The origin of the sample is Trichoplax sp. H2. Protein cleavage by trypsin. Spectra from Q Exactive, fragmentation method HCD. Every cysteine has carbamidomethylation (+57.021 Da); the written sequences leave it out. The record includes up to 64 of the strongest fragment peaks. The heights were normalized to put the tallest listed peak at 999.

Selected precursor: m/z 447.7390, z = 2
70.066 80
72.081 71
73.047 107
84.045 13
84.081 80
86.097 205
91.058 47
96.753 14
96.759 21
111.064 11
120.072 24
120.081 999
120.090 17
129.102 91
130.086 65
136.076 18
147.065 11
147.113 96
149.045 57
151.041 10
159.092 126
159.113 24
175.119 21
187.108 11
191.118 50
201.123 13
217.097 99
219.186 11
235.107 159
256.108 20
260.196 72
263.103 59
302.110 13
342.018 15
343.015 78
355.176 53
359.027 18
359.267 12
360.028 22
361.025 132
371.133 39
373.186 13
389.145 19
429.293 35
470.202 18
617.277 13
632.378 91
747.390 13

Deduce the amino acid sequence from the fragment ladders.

Precursor: m/z 447.7390; charge: 2+; neutral mass: 893.463 Da.

y series, read from the C-terminus, beginning at water plus a proton (19.018):
y1 147.113: +128.095 = K
y2 260.196: +113.083 = L/I
y3 359.267: +99.071 = V
y5 632.378: +273.111 = a gap consistent with C(+57.02) + L/I, or S + W
y6 747.390: +115.012 = D
What remains between the final y ion and the whole peptide (MH+)? 147.08 = F

These steps get as far as FD<273.111>VLK, leaving the gaps open. L = Leu or Ile.

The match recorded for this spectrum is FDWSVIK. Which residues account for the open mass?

The gap of 273.111 is WS, calculated 273.111.
The peptide's calculated mass is 893.465 Da.

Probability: 98%
Fragment assignments: 120.08 [imm. F]; 86.10 [imm. L/I]; 235.11 [a(2)]; 159.09 [imm. W]; 147.11 [y(1)]; 632.38 [y(5)]; 129.10 [y(1)-H2O]; 84.08 [imm. K-NH3]; 260.20 [y(2)]; 72.08 [imm. V]; 130.09 [y(1)-NH3]; 263.10 [b(2)]; 355.18 [int WSV-H2O]; 371.13 [int DWS-H2O]; 159.11 [int SV-CO]; 389.15 [int DWS]; 373.19 [int WSV]; 747.39 [y(6)]; 617.28 [b(5)-H2O]; 359.27 [y(3)]; 187.11 [int SV]